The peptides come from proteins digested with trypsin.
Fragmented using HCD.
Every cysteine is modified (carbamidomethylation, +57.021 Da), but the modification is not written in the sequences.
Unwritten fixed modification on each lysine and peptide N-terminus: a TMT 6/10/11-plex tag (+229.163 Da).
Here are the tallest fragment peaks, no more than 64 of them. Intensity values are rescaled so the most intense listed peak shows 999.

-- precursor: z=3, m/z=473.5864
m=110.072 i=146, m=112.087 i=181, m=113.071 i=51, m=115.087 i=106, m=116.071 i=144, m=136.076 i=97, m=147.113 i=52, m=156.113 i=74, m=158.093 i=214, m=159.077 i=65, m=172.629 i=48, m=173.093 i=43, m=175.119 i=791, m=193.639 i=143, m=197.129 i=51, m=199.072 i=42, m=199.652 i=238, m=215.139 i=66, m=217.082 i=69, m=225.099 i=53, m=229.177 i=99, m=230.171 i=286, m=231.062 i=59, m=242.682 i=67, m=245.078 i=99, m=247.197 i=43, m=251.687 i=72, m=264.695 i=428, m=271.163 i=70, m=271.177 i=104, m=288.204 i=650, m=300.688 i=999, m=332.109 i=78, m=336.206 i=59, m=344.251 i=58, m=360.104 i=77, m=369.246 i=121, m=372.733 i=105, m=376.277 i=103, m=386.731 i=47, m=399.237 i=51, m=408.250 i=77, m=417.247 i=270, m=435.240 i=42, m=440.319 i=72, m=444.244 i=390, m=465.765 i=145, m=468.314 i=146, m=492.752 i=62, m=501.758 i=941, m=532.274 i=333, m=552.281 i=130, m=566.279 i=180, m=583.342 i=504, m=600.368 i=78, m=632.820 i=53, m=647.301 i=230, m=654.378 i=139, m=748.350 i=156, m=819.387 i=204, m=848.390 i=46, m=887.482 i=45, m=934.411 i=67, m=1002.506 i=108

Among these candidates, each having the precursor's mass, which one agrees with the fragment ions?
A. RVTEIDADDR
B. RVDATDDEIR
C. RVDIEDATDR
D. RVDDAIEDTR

B
Ion types: b and y; matched: 3 for A, 18 for B, 6 for C and 6 for D.

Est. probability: 99%
Assigned peaks: 175.12 y1, 288.20 y2, 417.25 y3, 532.27 y4, 647.30 y5, 748.35 y6, 819.39 y7, 934.41 y8, 193.64 b1++, 600.37 b3, 300.69 b3++, 336.21 b4++, 386.73 b5++, 887.48 b6, 444.24 b6++, 1002.51 b7, 501.76 b7++, 566.28 b8++, 158.09 y1-NH3, 271.18 y2-NH3, 399.24 y3-H2O, 468.31 b2-NH3, 583.34 b3-NH3, 654.38 b4-NH3, 435.24 b6-H2O++, 492.75 b7-H2O++, 173.09 internal AT, 199.07 internal TD-H2O, 217.08 internal TD, 231.06 internal DD, 245.08 internal DE, 332.11 internal TDD, 360.10 internal DDE, 112.09 Imm-R-NH3, 230.17 tag ion